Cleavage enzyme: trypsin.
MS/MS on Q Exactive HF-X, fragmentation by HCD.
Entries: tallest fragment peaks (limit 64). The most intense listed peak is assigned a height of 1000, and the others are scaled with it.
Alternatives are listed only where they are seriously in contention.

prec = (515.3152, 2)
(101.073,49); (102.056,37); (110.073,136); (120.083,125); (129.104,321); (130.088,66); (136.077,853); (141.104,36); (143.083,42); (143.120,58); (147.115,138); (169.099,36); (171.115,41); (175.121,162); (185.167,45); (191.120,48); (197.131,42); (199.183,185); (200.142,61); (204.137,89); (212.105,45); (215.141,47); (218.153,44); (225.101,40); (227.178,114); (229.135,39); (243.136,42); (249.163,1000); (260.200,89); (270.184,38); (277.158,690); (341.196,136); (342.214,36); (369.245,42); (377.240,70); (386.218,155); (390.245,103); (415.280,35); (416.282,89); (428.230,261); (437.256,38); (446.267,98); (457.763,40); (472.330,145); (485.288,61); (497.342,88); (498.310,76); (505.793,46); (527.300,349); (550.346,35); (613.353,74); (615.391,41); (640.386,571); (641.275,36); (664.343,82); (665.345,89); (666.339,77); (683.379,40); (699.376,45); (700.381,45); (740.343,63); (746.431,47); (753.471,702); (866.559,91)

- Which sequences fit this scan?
  YLILVSHGK [secure]

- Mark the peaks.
  110.073: immonium H, 129.104: y1-H2O, 130.088: y1-NH3, 136.077: immonium Y, 147.115: y1, 199.183: LI-CO internal, 204.137: y2, 225.101: SH internal, 227.178: LI internal, 249.163: a2, 277.158: b2, 341.196: y3, 377.240: y7++, 390.245: b3, 428.230: y4, 437.256: LVSH internal, 527.300: y5, 640.386: y6, 753.471: y7, 866.559: y8

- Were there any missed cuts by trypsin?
  There are none.

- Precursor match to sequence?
  Taking 515.3082 as the calculated m/z, the error equals +13.6 ppm.